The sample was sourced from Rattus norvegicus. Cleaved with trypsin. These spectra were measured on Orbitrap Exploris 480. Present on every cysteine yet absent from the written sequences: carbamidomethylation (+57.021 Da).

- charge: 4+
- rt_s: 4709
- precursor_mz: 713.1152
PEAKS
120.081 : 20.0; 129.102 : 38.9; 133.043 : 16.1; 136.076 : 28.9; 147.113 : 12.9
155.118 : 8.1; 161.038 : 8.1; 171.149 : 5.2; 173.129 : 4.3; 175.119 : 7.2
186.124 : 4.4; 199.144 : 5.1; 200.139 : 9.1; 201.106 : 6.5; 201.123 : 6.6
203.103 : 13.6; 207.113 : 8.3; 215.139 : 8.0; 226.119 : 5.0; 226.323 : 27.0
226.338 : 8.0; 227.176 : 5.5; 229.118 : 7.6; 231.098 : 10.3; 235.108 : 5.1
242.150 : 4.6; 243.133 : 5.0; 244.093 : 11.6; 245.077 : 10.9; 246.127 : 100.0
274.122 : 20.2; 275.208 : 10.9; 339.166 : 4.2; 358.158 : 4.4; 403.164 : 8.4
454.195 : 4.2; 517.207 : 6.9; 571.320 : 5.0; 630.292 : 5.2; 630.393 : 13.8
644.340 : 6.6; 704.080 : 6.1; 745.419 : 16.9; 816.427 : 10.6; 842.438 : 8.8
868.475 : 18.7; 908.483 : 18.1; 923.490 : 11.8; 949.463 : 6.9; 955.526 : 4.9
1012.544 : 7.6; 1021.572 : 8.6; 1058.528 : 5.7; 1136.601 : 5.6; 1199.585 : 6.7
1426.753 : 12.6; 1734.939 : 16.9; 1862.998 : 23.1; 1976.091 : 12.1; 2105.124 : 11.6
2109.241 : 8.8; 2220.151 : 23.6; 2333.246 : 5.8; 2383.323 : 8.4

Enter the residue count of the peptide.
23 residues.

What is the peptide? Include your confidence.
CIENLDELQSLRELDLYDNQIKK
Confidence: firm, 99%

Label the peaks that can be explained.
129.102 is y1-H2O | 133.043 is a1 | 136.076 is immonium Y | 147.113 is y1 | 173.129 is SL-CO internal | 201.123 is SL internal | 215.139 is IE-CO internal | 229.118 is LD internal | 242.150 is LQ internal | 243.133 is IE internal | 244.093 is EN internal | 245.077 is DE internal | 246.127 is a2 | 274.122 is b2 | 275.208 is y2 | 358.158 is LDE internal | 403.164 is b3 | 517.207 is b4 | 630.292 is b5 | 630.393 is y5 | 745.419 is y6 | 816.427 is y20³⁺ | 908.483 is y7 | 923.490 is y15-NH3²⁺ | 1021.572 is y8 | 1136.601 is y9 | 1734.939 is y14 | 1862.998 is y15 | 1976.091 is y16 | 2105.124 is y17 | 2220.151 is y18 | 2333.246 is y19

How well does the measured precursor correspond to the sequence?
The calculated m/z equals 713.1142; accordingly, the error equals +1.4 ppm.